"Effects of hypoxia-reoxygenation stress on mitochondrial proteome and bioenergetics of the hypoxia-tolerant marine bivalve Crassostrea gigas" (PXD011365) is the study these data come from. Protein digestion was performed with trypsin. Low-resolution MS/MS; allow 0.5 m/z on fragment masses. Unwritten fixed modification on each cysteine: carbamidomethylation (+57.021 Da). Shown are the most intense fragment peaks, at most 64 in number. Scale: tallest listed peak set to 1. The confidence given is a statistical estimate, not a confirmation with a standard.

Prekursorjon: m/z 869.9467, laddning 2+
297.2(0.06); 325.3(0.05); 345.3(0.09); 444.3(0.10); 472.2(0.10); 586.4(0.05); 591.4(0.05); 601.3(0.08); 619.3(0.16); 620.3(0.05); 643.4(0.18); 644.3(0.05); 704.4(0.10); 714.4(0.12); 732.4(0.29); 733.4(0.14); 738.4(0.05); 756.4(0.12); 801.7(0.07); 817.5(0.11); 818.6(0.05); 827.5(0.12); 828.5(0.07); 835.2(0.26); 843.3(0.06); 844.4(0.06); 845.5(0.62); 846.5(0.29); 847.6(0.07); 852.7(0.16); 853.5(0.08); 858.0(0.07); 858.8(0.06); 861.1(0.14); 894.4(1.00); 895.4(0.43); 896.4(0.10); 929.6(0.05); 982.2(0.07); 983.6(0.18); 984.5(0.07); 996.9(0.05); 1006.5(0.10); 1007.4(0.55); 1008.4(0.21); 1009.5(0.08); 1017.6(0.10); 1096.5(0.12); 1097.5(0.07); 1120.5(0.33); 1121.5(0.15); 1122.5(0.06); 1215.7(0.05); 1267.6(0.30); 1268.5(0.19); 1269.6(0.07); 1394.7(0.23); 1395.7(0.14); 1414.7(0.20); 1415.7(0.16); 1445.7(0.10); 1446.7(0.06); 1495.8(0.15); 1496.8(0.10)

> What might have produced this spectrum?
GPGLFFILPCIDDFK
Probability: 99%

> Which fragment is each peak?
297.2 is a4, 325.3 is b4, 444.3 is a5, 472.2 is b5, 591.4 is a6, 601.3 is b6-18, 619.3 is b6, 704.4 is a7, 714.4 is b7-18, 732.4 is b7, 733.4 is b7 13C, 817.5 is a8, 827.5 is b8-18, 845.5 is b8, 846.5 is b8 13C, 861.1 is precursor-18(2+), 894.4 is y7, 895.4 is y7 13C, 1007.4 is y8, 1008.4 is y8 13C, 1120.5 is y9, 1121.5 is y9 13C, 1215.7 is b11, 1267.6 is y10, 1268.5 is y10 13C, 1414.7 is y11, 1415.7 is y11 13C, 1445.7 is b13, 1446.7 is b13 13C

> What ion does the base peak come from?
The signal at m/z 894.4 is annotated y7: the last 7 residues (PCIDDFK), charge 1+.

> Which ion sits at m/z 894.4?
The signal at m/z 894.4 is annotated y7: the last 7 residues (PCIDDFK), charge 1+.